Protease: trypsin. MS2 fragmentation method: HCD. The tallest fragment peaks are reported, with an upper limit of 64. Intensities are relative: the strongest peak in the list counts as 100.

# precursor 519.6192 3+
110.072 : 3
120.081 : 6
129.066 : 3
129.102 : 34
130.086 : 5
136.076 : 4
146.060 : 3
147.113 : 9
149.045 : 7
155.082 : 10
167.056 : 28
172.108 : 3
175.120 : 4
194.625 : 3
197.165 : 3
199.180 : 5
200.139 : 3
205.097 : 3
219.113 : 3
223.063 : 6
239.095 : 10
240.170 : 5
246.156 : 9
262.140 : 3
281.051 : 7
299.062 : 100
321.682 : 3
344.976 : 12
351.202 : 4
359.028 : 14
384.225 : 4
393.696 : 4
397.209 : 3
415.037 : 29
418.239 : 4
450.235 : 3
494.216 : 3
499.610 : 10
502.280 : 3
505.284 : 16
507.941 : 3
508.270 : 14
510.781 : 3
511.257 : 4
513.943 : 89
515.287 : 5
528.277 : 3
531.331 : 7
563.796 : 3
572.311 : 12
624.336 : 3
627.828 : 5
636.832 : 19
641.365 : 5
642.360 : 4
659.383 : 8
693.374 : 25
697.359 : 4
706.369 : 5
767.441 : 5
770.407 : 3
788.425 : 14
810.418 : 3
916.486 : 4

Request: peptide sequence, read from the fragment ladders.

For the precursor at m/z 519.6192 in charge state 3+, the neutral mass is 1555.836 Da.

y ladder as read from the C-terminus, with water plus a proton (19.018) as the base:
y1 147.113: +128.095 = K
y2 262.140: +115.027 = D
y3 418.239: +156.099 = R
y4 531.331: +113.092 = L/I
y5 659.383: +128.052 = Q
y6 788.425: +129.042 = E
y7 916.486: +128.061 = Q
What is left from the last y ion to MH+: 640.36 = residues left unassigned

b series from the N-terminal end, starting value H+ (1.007):
b1 172.108: +171.101 = K with the terminal +43.01
b? 528.277: +356.169 = residues left unassigned
b? 641.365: +113.088 = L/I

Reading, N- to C-terminus: [Carbamyl]-K<356.169>LQEQLRDK (unresolved stretches are given as masses). Mass does not tell L from I, so L stands for either.

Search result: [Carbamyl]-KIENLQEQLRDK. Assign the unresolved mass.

356.169: IEN, 356.170 by calculation
Whole peptide: calculated 1555.832 Da, measured 1555.836.

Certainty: 0.99
What each peak is: [(129.102, "y(1)-H2O+"), (130.086, "y(1)-NH3+"), (147.113, "y(1)+"), (172.108, "b(1)+"), (262.140, "y(2)+"), (321.682, "y(5)-NH3++"), (397.209, "b(3)-NH3+"), (418.239, "y(3)+"), (450.235, "y(7)-NH3++"), (511.257, "b(4)-NH3+"), (513.943, "prec-NH3+++"), (515.287, "y(8)++"), (528.277, "b(4)+"), (531.331, "y(4)+"), (563.796, "y(9)-NH3++"), (572.311, "y(9)++"), (624.336, "b(5)-NH3+"), (627.828, "y(10)-H2O++"), (636.832, "y(10)++"), (641.365, "b(5)+"), (642.360, "y(5)-NH3+"), (659.383, "y(5)+"), (693.374, "y(11)++"), (697.359, "b(11)-NH3++"), (788.425, "y(6)+"), (916.486, "y(7)+")]